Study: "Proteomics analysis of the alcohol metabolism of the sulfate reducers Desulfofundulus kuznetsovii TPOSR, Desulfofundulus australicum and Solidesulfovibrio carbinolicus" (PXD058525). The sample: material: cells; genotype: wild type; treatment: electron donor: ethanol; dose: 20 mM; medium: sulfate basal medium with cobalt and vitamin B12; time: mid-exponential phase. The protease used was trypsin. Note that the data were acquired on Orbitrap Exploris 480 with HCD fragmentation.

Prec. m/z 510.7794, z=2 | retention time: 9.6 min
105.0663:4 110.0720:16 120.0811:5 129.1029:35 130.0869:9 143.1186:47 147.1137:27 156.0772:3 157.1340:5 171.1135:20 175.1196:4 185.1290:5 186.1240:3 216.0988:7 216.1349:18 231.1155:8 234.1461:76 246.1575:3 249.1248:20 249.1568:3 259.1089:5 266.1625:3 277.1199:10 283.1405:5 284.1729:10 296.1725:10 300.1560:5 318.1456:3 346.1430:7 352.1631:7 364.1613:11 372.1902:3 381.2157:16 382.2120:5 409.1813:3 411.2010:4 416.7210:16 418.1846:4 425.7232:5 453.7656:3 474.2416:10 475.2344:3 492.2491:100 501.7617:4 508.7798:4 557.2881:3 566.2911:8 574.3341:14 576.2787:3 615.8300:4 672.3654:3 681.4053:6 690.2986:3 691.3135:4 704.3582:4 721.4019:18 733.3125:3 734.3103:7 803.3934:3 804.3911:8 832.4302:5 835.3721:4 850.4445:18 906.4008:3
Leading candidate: GIEFGKQNK
Assignment confidence: 98%
PTMs: none
Precursor error: +4.2 ppm
Bond coverage: 4 of 8
Observed mass: 1019.544 Da
Order not shown by the fragments: G1-I2, G5-N8
Annotation: F immonium 120.0811, y1-H2O 129.1029, y1-NH3 130.0869, a2 143.1186, y1 147.1137, b2 171.1135, b3 300.1560, y3-NH3 372.1902, y7-H2O++ 416.7210, y7++ 425.7232, y5 574.3341, y6 721.4019, y7-H2O 832.4302, y7 850.4445